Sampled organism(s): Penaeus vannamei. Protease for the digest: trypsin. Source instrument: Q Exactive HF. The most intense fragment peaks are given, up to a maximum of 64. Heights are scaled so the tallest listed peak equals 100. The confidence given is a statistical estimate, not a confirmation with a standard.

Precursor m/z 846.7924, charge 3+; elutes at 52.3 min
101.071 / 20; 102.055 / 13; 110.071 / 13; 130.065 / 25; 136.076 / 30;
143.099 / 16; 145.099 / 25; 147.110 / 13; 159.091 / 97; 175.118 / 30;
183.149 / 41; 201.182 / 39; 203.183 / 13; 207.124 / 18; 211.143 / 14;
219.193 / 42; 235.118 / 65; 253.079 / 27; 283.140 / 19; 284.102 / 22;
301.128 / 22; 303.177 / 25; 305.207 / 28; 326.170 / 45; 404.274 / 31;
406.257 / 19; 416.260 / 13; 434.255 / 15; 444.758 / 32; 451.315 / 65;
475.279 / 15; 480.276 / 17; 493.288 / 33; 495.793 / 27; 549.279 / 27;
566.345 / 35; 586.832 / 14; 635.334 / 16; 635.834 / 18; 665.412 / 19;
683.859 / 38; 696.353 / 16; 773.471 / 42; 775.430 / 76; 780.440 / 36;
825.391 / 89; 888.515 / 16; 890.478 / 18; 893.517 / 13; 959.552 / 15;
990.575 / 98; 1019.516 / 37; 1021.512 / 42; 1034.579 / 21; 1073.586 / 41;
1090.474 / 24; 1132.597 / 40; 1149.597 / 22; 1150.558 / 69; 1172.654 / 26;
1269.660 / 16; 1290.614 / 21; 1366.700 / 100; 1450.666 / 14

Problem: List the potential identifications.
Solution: [iTRAQ8plex]-TSPGQLANVPHIEDTLWSIR
Estimated probability: 99%

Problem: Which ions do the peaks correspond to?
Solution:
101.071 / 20 Imm-Q; 102.055 / 13 Imm-E; 110.071 / 13 Imm-H; 130.065 / 25 ?; 136.076 / 30 ?;
143.099 / 16 ?; 145.099 / 25 ?; 147.110 / 13 ?; 159.091 / 97 Imm-W; 175.118 / 30 y1;
183.149 / 41 ?; 201.182 / 39 ?; 203.183 / 13 ?; 207.124 / 18 ?; 211.143 / 14 ?;
219.193 / 42 ?; 235.118 / 65 ?; 253.079 / 27 ?; 283.140 / 19 internal-PGQ; 284.102 / 22 ?;
301.128 / 22 ?; 303.177 / 25 ?; 305.207 / 28 ?; 326.170 / 45 ?; 404.274 / 31 ?;
406.257 / 19 b1; 416.260 / 13 ?; 434.255 / 15 ?; 444.758 / 32 ?; 451.315 / 65 ?;
475.279 / 15 b2-H2O; 480.276 / 17 ?; 493.288 / 33 b2; 495.793 / 27 ?; 549.279 / 27 ?;
566.345 / 35 ?; 586.832 / 14 ?; 635.334 / 16 y10++; 635.834 / 18 y10++ isotope; 665.412 / 19 ?;
683.859 / 38 y11++; 696.353 / 16 ?; 773.471 / 42 ?; 775.430 / 76 b5; 780.440 / 36 ?;
825.391 / 89 ?; 888.515 / 16 b6; 890.478 / 18 y7; 893.517 / 13 ?; 959.552 / 15 b7;
990.575 / 98 ?; 1019.516 / 37 y8; 1021.512 / 42 ?; 1034.579 / 21 ?; 1073.586 / 41 b8;
1090.474 / 24 ?; 1132.597 / 40 y9; 1149.597 / 22 ?; 1150.558 / 69 ?; 1172.654 / 26 b9;
1269.660 / 16 y10; 1290.614 / 21 ?; 1366.700 / 100 y11; 1450.666 / 14 ?

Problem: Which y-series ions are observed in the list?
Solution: y1, y7, y8, y9, y10 and y11.